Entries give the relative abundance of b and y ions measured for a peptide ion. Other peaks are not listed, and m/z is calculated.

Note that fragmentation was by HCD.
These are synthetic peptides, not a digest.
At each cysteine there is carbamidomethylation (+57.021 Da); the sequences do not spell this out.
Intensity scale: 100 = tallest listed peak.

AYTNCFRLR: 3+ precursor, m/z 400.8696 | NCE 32
175.12 18 "y_1"
222.66 1 "y_3²⁺"
235.11 4 "b_2"
288.20 7 "y_2"
296.19 2 "y_4²⁺"
376.21 6 "y_5²⁺"
433.23 18 "y_6²⁺"
444.30 1 "y_3"
483.75 100 "y_7²⁺"
565.28 24 "y_8²⁺"
591.37 1 "y_4"
751.40 2 "y_5"
865.45 1 "y_6"

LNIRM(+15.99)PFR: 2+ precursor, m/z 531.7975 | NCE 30
175.12 100 "y_1"
228.13 55 "b_2"
322.68 5 "b_5²⁺"
341.22 8 "b_3"
418.23 12 "y_6²⁺"
419.24 35 "y_3"
475.26 9 "y_7²⁺"
497.32 22 "b_4"
566.28 13 "y_4"
644.35 12 "b_5"
888.48 26 "b_7"

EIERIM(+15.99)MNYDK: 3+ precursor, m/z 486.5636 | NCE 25
147.11 7 "y_1"
262.14 7 "y_2"
335.65 2 "y_5²⁺"
409.16 2 "y_6²⁺"
425.20 12 "y_3"
465.71 7 "y_7²⁺"
539.25 21 "y_4"
543.76 74 "y_8²⁺"
608.28 100 "y_9²⁺"
664.82 5 "y_10²⁺"
670.29 46 "y_5"
817.32 12 "y_6"
930.41 5 "y_7"

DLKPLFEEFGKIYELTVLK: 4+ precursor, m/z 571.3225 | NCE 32
147.11 36 "y_1"
229.12 18 "b_2"
230.66 5 "y_4²⁺"
260.20 46 "y_2"
357.21 9 "b_3"
359.27 17 "y_3"
460.31 42 "y_4"
553.84 16 "y_9²⁺"
567.35 100 "b_5"
573.40 37 "y_5"
582.36 41 "y_10²⁺"
655.89 64 "y_11²⁺"
685.39 16 "y_17³⁺"
702.44 29 "y_6"
709.39 4 "b_12²⁺"
714.42 58 "b_6"
720.41 51 "y_12²⁺"
784.93 49 "y_13²⁺"
843.46 23 "b_7"
858.47 9 "y_14²⁺"
865.50 78 "y_7"
915.01 7 "y_15²⁺"
963.53 12 "y_16²⁺"
972.50 13 "b_8"
978.59 52 "y_8"
1106.68 5 "y_9"
1163.70 8 "y_10"
1310.77 6 "y_11"

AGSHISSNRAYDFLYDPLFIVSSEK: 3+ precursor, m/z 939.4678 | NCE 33
147.11 21 "y_1"
276.16 14 "y_2"
353.16 86 "b_4"
363.19 26 "y_3"
450.22 58 "y_4"
455.73 8 "b_9²⁺"
466.24 37 "b_5"
510.29 10 "y_9²⁺"
549.29 58 "y_5"
553.27 9 "b_6"
572.78 7 "b_11²⁺"
630.29 100 "b_12²⁺"
662.37 33 "y_6"
703.83 65 "b_13²⁺"
760.37 36 "b_14²⁺"
809.44 31 "y_7"
841.90 15 "b_15²⁺"
899.41 71 "b_16²⁺"
947.94 22 "b_17²⁺"
1004.48 15 "b_18²⁺"
1019.58 56 "y_9"
1078.02 7 "b_19²⁺"
1134.60 24 "y_10"
1176.08 16 "y_20²⁺"
1232.62 10 "y_21²⁺"
1259.58 28 "b_12"
1297.67 18 "y_11"
1406.64 12 "b_13"
1519.73 8 "b_14"